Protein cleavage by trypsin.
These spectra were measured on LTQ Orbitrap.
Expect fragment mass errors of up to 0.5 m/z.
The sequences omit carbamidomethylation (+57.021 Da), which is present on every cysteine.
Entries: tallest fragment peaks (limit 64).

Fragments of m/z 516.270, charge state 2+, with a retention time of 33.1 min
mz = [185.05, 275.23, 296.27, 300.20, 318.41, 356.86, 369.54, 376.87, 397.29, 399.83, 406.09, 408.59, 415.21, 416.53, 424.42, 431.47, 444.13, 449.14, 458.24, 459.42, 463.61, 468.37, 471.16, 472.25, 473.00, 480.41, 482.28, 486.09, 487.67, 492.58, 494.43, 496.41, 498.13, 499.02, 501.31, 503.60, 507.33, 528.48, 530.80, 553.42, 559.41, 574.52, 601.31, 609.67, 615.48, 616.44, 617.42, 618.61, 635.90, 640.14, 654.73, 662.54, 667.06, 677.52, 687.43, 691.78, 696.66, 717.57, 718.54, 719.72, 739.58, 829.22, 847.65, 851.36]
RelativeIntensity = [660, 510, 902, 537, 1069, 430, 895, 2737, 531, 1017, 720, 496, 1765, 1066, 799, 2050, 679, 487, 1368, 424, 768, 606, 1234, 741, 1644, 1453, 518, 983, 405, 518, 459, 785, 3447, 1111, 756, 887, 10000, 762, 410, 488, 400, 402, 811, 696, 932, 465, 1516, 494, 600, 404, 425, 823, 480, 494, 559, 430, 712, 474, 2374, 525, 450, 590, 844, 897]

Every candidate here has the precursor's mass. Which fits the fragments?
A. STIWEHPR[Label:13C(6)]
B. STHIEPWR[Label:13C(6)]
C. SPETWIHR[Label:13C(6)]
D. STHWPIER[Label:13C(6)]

Choice C, SPETWIHR[Label:13C(6)].

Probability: 99%
Peak assignments: 185.05 [b2], 296.27 [b3-H2O], 318.41 [y2], 397.29 [b4-H2O], 415.21 [b4], 431.47 [y3], 473.00 [y7 2+], 507.33 [precursor-H2O 2+], 601.31 [b5], 617.42 [y4], 618.61 [y4 isotope], 718.54 [y5], 719.72 [y5 isotope], 847.65 [y6], 851.36 [b7]